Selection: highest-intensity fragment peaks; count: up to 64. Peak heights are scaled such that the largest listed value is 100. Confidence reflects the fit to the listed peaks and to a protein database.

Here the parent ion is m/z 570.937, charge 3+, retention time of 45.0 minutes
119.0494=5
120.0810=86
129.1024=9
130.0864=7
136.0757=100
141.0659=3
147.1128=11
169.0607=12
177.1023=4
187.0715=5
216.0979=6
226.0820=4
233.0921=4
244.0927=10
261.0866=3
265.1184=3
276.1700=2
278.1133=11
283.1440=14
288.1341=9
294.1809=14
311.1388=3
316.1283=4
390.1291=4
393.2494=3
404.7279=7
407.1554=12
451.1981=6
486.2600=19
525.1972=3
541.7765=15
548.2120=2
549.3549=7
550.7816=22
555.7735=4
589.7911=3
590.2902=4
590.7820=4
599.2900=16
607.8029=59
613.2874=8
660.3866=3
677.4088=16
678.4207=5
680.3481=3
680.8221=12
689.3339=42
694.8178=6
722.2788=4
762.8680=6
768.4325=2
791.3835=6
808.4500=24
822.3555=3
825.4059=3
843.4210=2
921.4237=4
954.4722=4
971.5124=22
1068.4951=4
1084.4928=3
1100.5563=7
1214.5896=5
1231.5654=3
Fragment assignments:
136.0757  Y immonium
120.0810  F immonium
607.8029  y(9)++
689.3339  y(10)++
808.4500  y(6)+
971.5124  y(7)+
550.7816  y(8)++
486.2600  y(7)++
599.2900  y(9)-NH3++
677.4088  y(5)+
541.7765  y(8)-H2O++
283.1440  internal-FY-CO
294.1809  y(2)+
680.8221  y(10)-NH3++
407.1554  internal-YNE
169.0607  b(2)-H2O+
278.1133  internal-YN
147.1128  y(1)+
244.0927  internal-NE
129.1024  y(1)-H2O+
130.0864  y(1)-NH3+
549.3549  y(4)+
404.7279  y(6)++
1100.5563  y(8)+
216.0979  internal-NE-CO
791.3835  y(12)++
762.8680  y(11)++
1214.5896  y(9)+
187.0715  b(2)+
226.0820  internal-NE-H2O
722.2788  b(6)-H2O+
316.1283  b(3)-H2O+
660.3866  y(5)-NH3+
393.2494  y(3)+
311.1388  internal-FY
276.1700  y(2)-H2O+
Top hit: EGFYNEYMQRVFK
Confidence in the match: 99%
PTMs: none; Monoisotopic mass: 1709.7872 Da; Bond coverage: 12 of 12; From protein: Phosphoethanolamine/phosphocholine phosphatase (PHOSPHO1, Q8TCT1); Residues: 65-77; Residues whose order the peaks leave open: none

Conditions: Species of origin: Homo sapiens. The sample was digested using trypsin. Fragmentation was done with HCD.